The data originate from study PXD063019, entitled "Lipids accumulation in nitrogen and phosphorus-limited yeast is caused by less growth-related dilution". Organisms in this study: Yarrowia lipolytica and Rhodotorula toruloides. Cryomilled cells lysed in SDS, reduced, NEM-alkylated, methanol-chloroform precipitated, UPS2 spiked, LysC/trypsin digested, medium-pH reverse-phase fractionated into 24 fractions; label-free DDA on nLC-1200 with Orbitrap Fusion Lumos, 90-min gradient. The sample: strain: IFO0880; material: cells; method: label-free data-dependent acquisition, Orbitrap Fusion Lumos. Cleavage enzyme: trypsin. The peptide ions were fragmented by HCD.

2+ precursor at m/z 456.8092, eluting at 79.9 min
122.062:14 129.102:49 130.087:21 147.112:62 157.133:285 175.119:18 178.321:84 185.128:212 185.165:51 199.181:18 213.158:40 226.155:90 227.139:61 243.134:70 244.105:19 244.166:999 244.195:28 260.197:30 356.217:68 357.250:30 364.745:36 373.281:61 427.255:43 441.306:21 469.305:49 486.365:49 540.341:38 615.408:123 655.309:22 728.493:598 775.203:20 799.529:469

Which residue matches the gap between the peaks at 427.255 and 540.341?
The spacing of 113.086 matches leucine or isoleucine (L/I), whose residue mass is 113.084.

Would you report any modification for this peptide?
The answer is no.

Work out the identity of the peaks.
y(1)-H2O: 129.102
y(1)-NH3: 130.087
y(1): 147.112
a(2): 157.133
b(2): 185.128
int(LE): 243.134
y(2): 260.197
int(LEL): 356.217
y(3): 373.281
b(4): 427.255
int(LELL): 469.305
y(4): 486.365
b(5): 540.341
y(5): 615.408
y(6): 728.493
y(7): 799.529

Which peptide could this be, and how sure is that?
IALELLLK (confidence 99%)

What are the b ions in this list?
b2, b4 and b5.

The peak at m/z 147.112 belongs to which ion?
The peak at m/z 147.112 is assigned to y(1), which represents the last residue (K), charge 1+.

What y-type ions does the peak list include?
y1, y2, y3, y4, y5, y6 and y7.